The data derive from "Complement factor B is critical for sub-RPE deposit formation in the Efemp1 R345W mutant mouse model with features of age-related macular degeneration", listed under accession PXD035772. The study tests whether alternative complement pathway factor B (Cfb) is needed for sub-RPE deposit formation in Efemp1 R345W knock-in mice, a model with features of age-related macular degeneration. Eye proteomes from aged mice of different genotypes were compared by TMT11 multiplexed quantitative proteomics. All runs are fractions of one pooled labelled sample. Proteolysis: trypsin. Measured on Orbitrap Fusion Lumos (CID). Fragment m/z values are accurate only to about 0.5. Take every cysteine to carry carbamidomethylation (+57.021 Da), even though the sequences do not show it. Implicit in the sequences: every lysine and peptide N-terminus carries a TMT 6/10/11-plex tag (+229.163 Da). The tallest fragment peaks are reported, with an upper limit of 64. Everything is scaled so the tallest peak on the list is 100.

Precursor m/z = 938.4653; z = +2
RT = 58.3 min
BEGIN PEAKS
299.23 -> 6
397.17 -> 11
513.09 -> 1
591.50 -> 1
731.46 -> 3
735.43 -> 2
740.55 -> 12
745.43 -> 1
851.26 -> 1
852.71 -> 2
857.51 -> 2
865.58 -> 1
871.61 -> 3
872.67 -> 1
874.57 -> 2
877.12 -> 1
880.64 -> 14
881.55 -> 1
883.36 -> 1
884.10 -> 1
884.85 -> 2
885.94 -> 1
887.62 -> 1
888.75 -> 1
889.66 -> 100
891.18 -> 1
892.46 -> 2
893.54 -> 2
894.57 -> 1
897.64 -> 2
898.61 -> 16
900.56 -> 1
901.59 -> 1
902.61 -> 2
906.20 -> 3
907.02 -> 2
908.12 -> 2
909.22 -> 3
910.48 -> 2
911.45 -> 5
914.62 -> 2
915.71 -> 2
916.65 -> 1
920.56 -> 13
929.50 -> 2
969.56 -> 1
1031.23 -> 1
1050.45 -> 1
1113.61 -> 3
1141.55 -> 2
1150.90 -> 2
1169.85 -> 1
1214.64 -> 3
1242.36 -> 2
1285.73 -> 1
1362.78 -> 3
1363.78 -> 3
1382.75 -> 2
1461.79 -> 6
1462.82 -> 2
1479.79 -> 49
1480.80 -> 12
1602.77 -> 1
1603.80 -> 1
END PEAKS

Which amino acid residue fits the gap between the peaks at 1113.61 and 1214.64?
gap=101.03; residue=threonine (T); residue mass=101.05

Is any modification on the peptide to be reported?
Yes. What should be reported: phosphorylation on S1.

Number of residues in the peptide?
It has 14 residues.

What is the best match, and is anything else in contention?
S[Phospho]PPATGSAYGSSQK
How sure: near certain, 99%

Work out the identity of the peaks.
898.61 -> y6; 1113.61 -> y9; 1214.64 -> y10; 1479.79 -> y13; 740.55 -> y13++; 397.17 -> b1; 1141.55 -> b9; 1461.79 -> y13-H2O; 731.46 -> y13-H2O++; 880.64 -> b8-H3PO4 or y6-H2O; 889.66 -> prec-H3PO4++; 929.50 -> prec-H2O++; 1480.80 -> y13 M+1

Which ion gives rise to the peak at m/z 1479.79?
The ion at m/z 1479.79 is y13, corresponding to the last 13 residues (PPATGSAYGSSQK), charge 1+.

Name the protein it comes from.
Thyroid hormone receptor-associated protein 3 (Thrap3, Q569Z6), residues 320 to 333.

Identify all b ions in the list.
b1 and b9.